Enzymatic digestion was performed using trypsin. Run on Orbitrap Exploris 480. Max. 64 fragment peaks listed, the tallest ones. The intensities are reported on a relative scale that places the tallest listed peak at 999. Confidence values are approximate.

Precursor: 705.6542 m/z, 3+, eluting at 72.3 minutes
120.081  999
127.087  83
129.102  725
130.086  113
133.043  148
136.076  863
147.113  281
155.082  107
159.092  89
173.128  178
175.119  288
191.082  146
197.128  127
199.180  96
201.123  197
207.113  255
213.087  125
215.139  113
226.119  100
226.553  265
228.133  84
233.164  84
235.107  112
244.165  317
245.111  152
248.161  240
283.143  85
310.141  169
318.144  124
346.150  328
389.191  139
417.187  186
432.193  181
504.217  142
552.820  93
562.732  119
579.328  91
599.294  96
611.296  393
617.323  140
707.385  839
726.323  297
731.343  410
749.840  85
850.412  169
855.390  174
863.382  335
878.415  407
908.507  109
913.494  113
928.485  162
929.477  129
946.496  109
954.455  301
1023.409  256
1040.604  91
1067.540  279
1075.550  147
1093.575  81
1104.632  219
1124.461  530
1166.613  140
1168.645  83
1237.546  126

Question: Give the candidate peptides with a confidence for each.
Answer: (-17.03)-QPHASINFITC(+57.02)HDGFTMR
Estimated confidence: confident

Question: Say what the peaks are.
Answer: 175.119: y1 | 611.296: y5 | 726.323: y6 | 863.382: y7 | 432.193: y7^2+ | 1023.409: y8 | 1124.461: y9 | 562.732: y9^2+ | 1237.546: y10 | 346.150: b3 | 417.187: b4 | 504.217: b5 | 731.343: b7 | 878.415: b8 | 389.191: y3-H2O | 191.082: b2-H2O | 599.294: b6-H2O | 120.081: F immonium | 133.043: C(cam) immonium

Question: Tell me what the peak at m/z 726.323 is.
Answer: Ion y6 is the peak at m/z 726.323: the last 6 residues (DGFTMR), charge 1+.

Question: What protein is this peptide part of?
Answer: Glycogen debranching enzyme GlgX (Ferpe_0213, H9UA21), residues 465 to 482.

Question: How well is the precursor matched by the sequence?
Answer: Computed m/z 705.6560, giving -2.6 ppm error.